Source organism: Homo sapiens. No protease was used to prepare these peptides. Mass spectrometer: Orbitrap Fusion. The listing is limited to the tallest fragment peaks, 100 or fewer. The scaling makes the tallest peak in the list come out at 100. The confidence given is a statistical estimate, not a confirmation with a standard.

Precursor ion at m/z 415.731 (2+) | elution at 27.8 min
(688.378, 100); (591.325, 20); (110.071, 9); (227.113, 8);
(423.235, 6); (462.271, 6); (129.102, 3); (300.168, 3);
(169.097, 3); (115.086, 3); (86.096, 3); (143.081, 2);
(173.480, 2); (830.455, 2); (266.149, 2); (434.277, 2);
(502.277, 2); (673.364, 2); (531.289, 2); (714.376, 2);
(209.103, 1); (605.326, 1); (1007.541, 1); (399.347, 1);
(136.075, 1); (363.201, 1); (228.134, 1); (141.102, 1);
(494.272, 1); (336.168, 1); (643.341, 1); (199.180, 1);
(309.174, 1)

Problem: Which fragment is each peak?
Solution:
| m/z | ion |
|---|---|
| 227.113 | y2 +HA |
| 423.235 | y4 +PV |
| 494.272 | y5 +A |
| 591.325 | y6 +P |
| 688.378 | y7 +P |
| 143.081 | b2 +AA |
| 209.103 | y2-H2O |
| 115.086 | a2 |
| 830.455 | parent |
| 141.102 | int AP-CO |
| 169.097 | int AP |
| 266.149 | int APP |
| 363.201 | int PPAP |
| 462.271 | int PPAPV |
| 502.277 | int PAPVH |
| 110.071 | immonium H |

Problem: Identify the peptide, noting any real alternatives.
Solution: AAPPAPVHA, 99%